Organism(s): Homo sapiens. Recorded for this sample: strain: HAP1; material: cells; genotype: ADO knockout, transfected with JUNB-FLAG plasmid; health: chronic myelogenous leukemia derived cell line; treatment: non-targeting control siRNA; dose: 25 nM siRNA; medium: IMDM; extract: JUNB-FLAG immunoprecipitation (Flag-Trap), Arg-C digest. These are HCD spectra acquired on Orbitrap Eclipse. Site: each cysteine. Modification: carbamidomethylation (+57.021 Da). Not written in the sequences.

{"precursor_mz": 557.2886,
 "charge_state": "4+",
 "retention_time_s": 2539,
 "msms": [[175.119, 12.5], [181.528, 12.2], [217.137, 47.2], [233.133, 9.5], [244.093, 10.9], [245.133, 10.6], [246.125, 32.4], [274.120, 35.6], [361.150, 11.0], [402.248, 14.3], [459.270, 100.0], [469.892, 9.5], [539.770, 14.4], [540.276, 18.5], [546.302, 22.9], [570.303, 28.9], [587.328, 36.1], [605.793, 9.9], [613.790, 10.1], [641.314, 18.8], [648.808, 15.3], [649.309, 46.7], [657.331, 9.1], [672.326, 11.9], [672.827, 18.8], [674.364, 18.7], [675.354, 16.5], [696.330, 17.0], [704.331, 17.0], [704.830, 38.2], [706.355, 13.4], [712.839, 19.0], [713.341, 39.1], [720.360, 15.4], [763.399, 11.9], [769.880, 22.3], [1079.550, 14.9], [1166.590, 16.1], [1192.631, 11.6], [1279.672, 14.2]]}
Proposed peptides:
* SWSPKDKYNYIGLSQGNLR (99%)
Chemical formula: C100H152N28O30 | Theoretical neutral mass: 2225.1229 Da | Cleavages seen: 9 of 18 | Measured neutral mass: 2225.125 Da | Order not shown by the fragments: S1-W2, P4-D6, K7-G12, N17-L18
Assigned peaks: 175.12 y1 +R, 402.25 y3 +NL, 459.27 y4 +G, 587.33 y5 +Q, 674.36 y6 +S, 763.40 y13^2, 274.12 b2 +SW, 361.15 b3 +S, 720.36 b12^2, 570.30 y5-NH3, 657.33 y6-NH3, 246.13 a2